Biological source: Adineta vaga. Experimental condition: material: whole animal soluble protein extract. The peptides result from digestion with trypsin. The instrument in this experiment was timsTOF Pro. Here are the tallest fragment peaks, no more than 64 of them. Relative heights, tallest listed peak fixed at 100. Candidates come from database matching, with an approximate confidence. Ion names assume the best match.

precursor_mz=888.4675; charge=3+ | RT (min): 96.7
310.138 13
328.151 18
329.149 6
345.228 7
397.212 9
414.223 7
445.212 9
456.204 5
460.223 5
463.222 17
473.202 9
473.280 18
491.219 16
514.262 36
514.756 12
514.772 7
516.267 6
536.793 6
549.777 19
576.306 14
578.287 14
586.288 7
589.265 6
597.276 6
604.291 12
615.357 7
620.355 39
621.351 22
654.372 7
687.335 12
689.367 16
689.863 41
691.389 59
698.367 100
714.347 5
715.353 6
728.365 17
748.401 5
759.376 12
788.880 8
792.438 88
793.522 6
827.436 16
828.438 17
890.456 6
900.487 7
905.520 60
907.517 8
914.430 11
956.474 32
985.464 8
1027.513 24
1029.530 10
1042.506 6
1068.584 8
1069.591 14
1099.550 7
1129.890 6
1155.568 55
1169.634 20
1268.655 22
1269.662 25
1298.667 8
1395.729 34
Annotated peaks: no assignments
Proposed peptide: unassigned
Measured neutral mass: 2662.381 Da